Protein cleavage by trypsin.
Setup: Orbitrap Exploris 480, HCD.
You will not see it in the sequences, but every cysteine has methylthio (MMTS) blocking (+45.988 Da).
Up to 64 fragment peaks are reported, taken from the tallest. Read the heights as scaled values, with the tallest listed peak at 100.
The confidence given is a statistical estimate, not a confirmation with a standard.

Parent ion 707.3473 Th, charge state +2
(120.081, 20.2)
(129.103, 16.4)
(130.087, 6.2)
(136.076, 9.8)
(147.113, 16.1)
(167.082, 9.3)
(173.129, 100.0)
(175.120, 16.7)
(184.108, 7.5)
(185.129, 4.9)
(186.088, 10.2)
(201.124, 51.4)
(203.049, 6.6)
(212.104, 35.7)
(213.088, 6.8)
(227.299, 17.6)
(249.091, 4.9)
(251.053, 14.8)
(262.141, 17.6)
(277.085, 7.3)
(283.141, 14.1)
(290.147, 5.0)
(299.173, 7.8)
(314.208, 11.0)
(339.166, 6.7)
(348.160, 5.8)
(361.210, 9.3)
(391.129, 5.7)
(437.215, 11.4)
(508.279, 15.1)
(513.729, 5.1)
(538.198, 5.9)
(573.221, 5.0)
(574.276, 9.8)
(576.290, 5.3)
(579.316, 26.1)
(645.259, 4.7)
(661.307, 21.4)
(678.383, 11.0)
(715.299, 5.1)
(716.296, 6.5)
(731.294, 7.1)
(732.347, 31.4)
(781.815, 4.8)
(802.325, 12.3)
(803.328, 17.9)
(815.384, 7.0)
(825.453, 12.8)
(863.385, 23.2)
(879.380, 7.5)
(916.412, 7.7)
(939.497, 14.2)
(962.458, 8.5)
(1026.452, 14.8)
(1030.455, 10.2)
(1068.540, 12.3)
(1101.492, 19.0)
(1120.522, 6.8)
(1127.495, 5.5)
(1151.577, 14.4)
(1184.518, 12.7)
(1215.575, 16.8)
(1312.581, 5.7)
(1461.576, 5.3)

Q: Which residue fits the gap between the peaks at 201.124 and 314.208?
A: Delta = 113.084; match: leucine or isoleucine (L/I) (residue mass 113.084).

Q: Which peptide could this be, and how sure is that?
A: SLIANLSAANCYK
Match probability: 99%

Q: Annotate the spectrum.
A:
  173.129 a2
  201.124 b2
  129.103 y1-H2O
  147.113 y1
  802.325 y7
  314.208 b3
  136.076 Y immonium
  299.173 int(IAN)
  130.087 y1-NH3
  715.299 y6
  573.221 y4

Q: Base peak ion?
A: At m/z 173.129 the ion is a2, which denotes the first 2 residues (SL), charge 1+, minus CO.

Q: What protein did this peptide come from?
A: Adenosine kinase 1 (ADK1, Q9SF85), residues 133 to 145; it is shared, with other genes numbering 5.